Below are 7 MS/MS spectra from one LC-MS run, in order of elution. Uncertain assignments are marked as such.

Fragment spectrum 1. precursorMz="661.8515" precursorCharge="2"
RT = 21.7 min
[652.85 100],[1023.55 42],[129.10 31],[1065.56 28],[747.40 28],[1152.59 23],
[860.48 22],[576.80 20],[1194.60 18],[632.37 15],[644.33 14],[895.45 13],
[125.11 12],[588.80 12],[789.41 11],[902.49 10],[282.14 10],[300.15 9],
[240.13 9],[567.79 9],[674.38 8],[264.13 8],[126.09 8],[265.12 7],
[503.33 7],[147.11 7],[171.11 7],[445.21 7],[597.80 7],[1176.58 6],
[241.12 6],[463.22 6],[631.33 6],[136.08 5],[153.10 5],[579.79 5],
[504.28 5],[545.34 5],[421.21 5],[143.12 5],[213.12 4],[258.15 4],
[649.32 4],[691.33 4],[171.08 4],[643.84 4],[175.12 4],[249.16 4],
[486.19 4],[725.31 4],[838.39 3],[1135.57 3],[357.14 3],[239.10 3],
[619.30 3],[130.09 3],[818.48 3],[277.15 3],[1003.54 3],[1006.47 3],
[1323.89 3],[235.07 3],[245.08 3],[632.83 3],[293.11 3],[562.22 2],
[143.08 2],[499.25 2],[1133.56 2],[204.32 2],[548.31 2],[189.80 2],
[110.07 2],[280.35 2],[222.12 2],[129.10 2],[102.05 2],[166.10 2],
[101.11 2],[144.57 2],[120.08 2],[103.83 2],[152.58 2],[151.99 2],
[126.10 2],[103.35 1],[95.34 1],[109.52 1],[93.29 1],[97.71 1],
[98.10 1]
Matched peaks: y1 +K at 147.11; y4 +SLR at 503.33; y5 +E at 632.37; y6 +D at 747.40; y7 +I at 860.48; y8 +Y at 1023.55; y9 +E at 1152.59; y9^2 at 576.80; b1 +[+42.0106]-K at 171.11; b2 +E at 300.15; b3 +Y at 463.22; b5 +ID at 691.33; b9 at 1176.58; b9^2 at 588.80; y1-H2O at 129.10; y1-NH3 at 130.09; y9-NH3 at 1135.57; y9-H2O^2 at 567.79; b2-H2O at 282.14; b3-H2O at 445.21; b9-H2O^2 at 579.79; a1 at 143.12; precursor-H2O^2 at 652.85; internal-DE at 245.08; internal-YI-CO at 249.16; internal-EY-CO at 265.12; internal-YI at 277.15; internal-EY at 293.11; imm K at 101.11; imm E at 102.05; imm Y at 136.08
Proposed sequence: [+42.0106]-KEYIDESLRK [80%]; or none of these [20%]

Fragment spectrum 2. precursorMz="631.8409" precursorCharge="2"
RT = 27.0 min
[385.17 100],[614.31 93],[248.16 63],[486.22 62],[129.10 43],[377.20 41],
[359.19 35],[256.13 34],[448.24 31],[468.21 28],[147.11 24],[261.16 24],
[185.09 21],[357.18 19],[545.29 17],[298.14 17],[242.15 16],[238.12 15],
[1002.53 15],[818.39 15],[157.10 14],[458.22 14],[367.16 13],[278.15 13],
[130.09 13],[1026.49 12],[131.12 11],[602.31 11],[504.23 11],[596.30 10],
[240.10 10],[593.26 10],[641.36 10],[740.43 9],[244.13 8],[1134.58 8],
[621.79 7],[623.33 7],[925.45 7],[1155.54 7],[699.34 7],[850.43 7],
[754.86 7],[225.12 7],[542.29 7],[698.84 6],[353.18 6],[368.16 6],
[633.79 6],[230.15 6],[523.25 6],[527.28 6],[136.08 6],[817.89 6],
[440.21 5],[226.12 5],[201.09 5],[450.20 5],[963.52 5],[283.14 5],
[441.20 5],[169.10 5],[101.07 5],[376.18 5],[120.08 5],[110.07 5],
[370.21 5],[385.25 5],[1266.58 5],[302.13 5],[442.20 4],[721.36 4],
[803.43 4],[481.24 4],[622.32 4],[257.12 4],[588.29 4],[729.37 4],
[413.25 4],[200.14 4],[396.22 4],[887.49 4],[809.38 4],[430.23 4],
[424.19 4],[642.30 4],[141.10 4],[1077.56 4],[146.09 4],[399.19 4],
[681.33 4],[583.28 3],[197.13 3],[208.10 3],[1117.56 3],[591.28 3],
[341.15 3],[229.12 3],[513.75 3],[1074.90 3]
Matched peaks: y1 +K at 147.11; y2 +N at 261.16; y3 +D at 376.18; y4 +F at 523.25; y5 +V at 622.32; y7 +EV at 850.43; y8 +I at 963.52; y9 +N at 1077.56; y10 +G at 1134.58; b4 at 413.25; b5 +E at 542.29; b6 +V at 641.36; b7 +V at 740.43; b8 +F at 887.49; b9 +D at 1002.53; y1-H2O at 129.10; y1-NH3 at 130.09; y2-NH3 at 244.13; y10-NH3 at 1117.56; b2-NH3 at 169.10; b3-NH3 at 283.14; b4-NH3 at 396.22; a4 at 385.25; precursor-NH3^2 at 623.33; imm F at 120.08
Proposed sequence: KGNIEVVFDNK [99%]
Matched intensity: 19%
Stretches of unproven order: none

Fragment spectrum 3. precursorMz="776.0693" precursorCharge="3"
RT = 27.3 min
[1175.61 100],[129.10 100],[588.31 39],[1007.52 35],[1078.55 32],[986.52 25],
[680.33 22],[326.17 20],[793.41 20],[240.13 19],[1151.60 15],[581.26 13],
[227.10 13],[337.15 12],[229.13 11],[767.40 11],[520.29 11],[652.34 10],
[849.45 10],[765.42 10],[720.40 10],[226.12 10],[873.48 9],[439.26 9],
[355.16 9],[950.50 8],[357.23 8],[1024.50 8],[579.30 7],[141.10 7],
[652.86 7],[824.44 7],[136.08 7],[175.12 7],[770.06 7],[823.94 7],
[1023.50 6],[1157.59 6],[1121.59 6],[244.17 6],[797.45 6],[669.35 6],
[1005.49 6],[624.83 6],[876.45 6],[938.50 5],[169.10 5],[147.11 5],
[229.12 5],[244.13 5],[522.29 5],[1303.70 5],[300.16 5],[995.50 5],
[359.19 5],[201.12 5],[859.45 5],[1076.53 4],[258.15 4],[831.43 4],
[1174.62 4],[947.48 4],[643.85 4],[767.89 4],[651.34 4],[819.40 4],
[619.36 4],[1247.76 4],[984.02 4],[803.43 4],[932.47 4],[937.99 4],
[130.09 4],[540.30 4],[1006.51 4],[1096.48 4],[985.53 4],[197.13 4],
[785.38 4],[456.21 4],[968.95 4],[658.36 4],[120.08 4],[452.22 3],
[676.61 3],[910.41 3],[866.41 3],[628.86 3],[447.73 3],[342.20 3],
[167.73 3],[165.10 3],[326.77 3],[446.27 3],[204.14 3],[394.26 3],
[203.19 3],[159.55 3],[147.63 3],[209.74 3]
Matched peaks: -
Proposed sequence: unassigned

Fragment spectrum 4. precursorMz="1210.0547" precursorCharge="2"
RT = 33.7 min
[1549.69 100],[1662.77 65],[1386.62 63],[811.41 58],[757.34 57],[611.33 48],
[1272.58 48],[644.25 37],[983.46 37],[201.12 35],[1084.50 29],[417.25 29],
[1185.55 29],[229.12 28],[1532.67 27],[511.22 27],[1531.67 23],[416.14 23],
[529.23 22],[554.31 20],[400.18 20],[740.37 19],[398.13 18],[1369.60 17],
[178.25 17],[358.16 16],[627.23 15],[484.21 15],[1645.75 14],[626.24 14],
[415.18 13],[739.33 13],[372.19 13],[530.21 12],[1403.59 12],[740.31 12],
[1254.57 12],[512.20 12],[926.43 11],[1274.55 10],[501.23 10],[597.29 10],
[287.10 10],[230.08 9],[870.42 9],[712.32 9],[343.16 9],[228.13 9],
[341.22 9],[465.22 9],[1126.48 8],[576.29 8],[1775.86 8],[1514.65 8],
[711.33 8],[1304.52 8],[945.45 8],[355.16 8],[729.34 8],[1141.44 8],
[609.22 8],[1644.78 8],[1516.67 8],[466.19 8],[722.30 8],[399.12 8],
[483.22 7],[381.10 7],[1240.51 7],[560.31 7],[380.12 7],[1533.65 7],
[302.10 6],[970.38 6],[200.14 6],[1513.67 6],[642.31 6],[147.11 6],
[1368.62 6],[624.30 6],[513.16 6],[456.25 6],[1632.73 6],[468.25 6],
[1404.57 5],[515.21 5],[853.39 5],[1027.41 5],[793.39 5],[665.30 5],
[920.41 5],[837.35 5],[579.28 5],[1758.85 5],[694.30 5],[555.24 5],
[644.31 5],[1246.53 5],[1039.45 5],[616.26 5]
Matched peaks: y1 +K at 147.11; y4 +GNV at 417.25; y5 +H at 554.31; y6 +G at 611.33; y7 +E at 740.37; y8 +A at 811.41; y9 +D at 926.43; y10 +G at 983.46; y11 +T at 1084.50; y12 +T at 1185.55; y13 +S at 1272.58; y14 +N at 1386.62; y15 +Y at 1549.69; y16 +I at 1662.77; y17 +I at 1775.86; y18^2 +N at 945.45; b2 +DI at 229.12; b3 +E at 358.16; b4 +G at 415.18; b5 +N[+0.9840] at 530.21; b6 +N at 644.25; b7 +I at 757.34; b8 +I at 870.42; y8-H2O at 793.39; y13-H2O at 1254.57; y14-H2O at 1368.62; y14-NH3 at 1369.60; y15-H2O at 1531.67; y15-NH3 at 1532.67; y16-NH3 at 1645.75; y17-NH3 at 1758.85; b5-H2O at 512.20; b6-H2O at 626.24; b6-NH3 at 627.23; b7-H2O at 739.33; b7-NH3 at 740.31; b8-NH3 at 853.39; a2 at 201.12; a6 at 616.26; a7 at 729.34; internal-NI-CO at 200.14; internal-NI at 228.13; internal-N[+0.9840]N at 230.08; internal-GN[+0.9840]N at 287.10; internal-EGN[+0.9840] at 302.10; internal-NII at 341.22; internal-N[+0.9840]NI at 343.16; internal-GN[+0.9840]NI at 400.18; internal-EGN[+0.9840]N at 416.14; internal-N[+0.9840]NII at 456.25; internal-YNST at 466.19
Proposed sequence: DIEGN[+0.9840]NIIYNSTTGDAEGHGNVK [60%]; or DIEGNN[+0.9840]IIYNSTTGDAEGHGNVK [40%]

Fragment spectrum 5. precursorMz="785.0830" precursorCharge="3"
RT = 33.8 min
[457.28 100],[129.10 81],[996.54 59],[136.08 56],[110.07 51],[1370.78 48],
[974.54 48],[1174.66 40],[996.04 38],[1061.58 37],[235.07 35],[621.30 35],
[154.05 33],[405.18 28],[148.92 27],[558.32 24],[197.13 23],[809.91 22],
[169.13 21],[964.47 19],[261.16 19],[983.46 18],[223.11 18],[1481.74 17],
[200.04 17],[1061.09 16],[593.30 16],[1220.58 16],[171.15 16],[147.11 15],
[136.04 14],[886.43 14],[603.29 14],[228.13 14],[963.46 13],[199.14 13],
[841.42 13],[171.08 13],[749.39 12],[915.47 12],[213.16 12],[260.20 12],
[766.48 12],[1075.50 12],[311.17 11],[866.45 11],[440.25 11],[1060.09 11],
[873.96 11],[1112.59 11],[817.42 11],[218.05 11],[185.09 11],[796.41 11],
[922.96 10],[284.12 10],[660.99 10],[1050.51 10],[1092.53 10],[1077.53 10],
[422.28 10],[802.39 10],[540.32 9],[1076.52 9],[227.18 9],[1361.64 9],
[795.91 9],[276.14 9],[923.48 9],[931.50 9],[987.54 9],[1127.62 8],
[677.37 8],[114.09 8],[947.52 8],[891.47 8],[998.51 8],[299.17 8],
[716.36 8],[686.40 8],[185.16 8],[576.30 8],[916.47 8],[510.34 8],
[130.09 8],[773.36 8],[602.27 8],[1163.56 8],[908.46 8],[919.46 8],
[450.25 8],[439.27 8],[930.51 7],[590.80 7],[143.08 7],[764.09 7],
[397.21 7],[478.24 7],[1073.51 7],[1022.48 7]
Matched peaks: y1 +K at 147.11; y2 +I at 260.20; y4 +HI at 510.34; y8 at 974.54; y9 +S at 1061.58; y10 +L at 1174.66; y12 +PV at 1370.78; y17^2 at 947.52; y18^2 +P at 996.04; y19^2 +K at 1060.09; b2 +SM[+15.9949] at 235.07; b9 at 983.46; y1-H2O at 129.10; y1-NH3 at 130.09; y18-NH3^2 at 987.54; b2-CH4SO at 171.08; b3-CH4SO at 299.17; b9-CH4SO at 919.46; internal-PGE at 284.12; internal-PGEI at 397.21; internal-PFGYH at 602.27; internal-PGEISH at 621.30; imm H at 110.07; imm Y at 136.08; y18^2 M+1 at 996.54
Proposed sequence: SM[+15.9949]KPGEISHPVLSPFGYHIIK [99%]
Matched intensity: 40%
Stretches of unproven order: S1-M2, G5-H9, P10-V11, P14-Y17, H18-I19

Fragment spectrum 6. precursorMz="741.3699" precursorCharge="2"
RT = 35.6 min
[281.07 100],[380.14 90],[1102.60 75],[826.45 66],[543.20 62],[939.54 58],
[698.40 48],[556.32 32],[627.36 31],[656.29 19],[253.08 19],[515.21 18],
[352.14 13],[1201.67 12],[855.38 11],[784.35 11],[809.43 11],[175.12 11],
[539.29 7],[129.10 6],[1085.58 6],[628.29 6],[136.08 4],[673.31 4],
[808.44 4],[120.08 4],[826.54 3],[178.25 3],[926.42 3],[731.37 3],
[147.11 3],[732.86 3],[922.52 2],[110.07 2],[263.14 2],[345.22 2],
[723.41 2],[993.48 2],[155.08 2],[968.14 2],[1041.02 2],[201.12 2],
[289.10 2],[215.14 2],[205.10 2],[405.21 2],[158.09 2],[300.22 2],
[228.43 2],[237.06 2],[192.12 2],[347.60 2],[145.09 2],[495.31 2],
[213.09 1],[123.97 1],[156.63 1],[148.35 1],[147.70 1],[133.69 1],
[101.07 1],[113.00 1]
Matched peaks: y1 +R at 175.12; y3 +GI at 345.22; y5 +PN at 556.32; y6 +A at 627.36; y7 +A at 698.40; y8 +Q at 826.45; y9 +L at 939.54; y10 +Y at 1102.60; y11 +V at 1201.67; b2 +C[+39.9949]H at 281.07; b3 +V at 380.14; b4 +Y at 543.20; b5 +L at 656.29; b6 +Q at 784.35; b7 +A at 855.38; b8 +A at 926.42; y1-NH3 at 158.09; y5-NH3 at 539.29; y8-NH3 at 809.43; y8-NH3^2 at 405.21; y10-NH3 at 1085.58; a2 at 253.08; a3 at 352.14; a4 at 515.21; a5 at 628.29; precursor-NH3^2 at 732.86; internal-VY at 263.14; imm Q at 101.07; imm H at 110.07; imm Y at 136.08
Proposed sequence: C[+39.9949]HVYLQAAPNGIR [75%]; or none of these [25%]

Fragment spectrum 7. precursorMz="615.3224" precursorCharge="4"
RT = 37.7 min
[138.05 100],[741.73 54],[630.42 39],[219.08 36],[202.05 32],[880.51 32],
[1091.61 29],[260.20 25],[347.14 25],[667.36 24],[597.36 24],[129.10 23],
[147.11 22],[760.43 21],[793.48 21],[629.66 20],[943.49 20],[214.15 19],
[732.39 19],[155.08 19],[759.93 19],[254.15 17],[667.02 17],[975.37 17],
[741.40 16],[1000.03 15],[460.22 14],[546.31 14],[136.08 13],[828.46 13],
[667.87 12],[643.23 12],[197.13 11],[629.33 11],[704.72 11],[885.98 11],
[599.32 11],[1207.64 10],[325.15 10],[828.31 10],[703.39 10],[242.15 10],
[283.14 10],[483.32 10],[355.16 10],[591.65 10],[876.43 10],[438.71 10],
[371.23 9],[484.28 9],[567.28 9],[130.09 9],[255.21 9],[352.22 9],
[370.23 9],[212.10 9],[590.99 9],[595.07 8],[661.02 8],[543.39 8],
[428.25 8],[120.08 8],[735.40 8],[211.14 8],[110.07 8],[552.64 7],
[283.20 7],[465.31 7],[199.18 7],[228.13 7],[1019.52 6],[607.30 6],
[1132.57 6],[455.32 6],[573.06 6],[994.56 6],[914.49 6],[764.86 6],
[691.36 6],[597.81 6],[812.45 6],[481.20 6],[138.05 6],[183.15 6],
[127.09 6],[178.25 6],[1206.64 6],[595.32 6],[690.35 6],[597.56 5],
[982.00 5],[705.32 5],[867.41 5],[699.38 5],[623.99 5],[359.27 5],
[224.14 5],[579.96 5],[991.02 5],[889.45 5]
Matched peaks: y1 +K at 147.11; y2 +L at 260.20; y3 +V at 359.27; y5 +AL at 543.39; y6 +S at 630.42; y7 +Y at 793.48; y8 +S at 880.51; y9 +N at 994.56; y10 +P at 1091.61; y10^2 at 546.31; y11 +D at 1206.64; y12^2 +K at 667.87; y13^2 +A at 703.39; y14^2 +L at 759.93; y15^2 +H at 828.46; y15^3 at 552.64; y16^2 +N[+0.9840] at 885.98; y16^3 at 590.99; y17^2 +D at 943.49; y17^3 at 629.33; y18^2 +I at 1000.03; y18^3 at 667.02; y19^3 +I at 704.72; y21^4 +M[+15.9949]Q at 597.56; b2 +AM[+15.9949] at 219.08; b3 +Q at 347.14; b4 +I at 460.22; y1-H2O at 129.10; y1-NH3 at 130.09; y4-NH3 at 455.32; y18-H2O^2 at 991.02; b2-CH4SO at 155.08; b3-CH4SO at 283.14; b8-CH4SO at 876.43; precursor-CH4SO^4 at 599.32; internal-SALV at 371.23; internal-LAKD at 428.25; internal-IDN[+0.9840]H at 481.20; imm H at 110.07; imm Y at 136.08; y21^4 M+1 at 597.81; y17^3 M+1 at 629.66; y18^3 M+1 at 667.36; y14^2 M+1 at 760.43
Proposed sequence: AM[+15.9949]QIIDN[+0.9840]HLAKDPNSYSALVLK [98%]
Matched intensity: 50%
Stretches of unproven order: A18-L19

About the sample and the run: Sample: Prevotella intermedia ATCC 25611 = DSM 20706. Recorded for this sample: strain: ATCC 25611. The peptides come from proteins digested with trypsin. What were the spectra measured on? Orbitrap Fusion Lumos.